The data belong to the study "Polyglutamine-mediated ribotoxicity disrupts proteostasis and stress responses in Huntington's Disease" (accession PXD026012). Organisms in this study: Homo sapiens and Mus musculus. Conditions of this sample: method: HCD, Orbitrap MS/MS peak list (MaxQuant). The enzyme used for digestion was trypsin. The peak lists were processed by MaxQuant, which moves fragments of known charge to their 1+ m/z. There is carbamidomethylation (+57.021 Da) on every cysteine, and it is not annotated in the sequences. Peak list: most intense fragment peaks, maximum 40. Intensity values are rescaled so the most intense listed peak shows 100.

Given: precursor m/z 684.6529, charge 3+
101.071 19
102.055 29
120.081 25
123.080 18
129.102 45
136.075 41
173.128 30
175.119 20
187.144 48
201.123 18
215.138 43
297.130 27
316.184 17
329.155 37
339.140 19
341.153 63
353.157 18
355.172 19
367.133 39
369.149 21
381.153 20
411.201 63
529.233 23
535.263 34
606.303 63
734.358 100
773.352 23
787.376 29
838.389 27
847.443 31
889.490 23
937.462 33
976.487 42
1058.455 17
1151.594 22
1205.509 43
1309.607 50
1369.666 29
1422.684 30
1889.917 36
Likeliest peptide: NREEPFSSEEIQACLSR
Chance of being right: 99%
Other contenders: none in contention
Modifications: only the fixed ones
Formula: C84H134N26O32S
Error: -0.5 ppm
Matched intensity: 35%
Backbone bonds with an ion: 8 of 16
From protein: DNA replication licensing factor MCM3 (Mcm3, P25206)
Residues: 779-795
Species: Mus musculus
Residues whose order the peaks leave open: N1-E4, P5-F6, S7-E9, C14-S16
Fragment ions: {"y6": 734.358, "y5": 606.303, "b10": 1205.509, "y8": 976.487, "y4": 535.263, "y7": 847.443, "imm(E)": 102.055, "imm(F)": 120.081, "b4": 529.233, "b6": 773.352, "y1": 175.119, "imm(Q)": 101.071, "b9-18": 1058.455}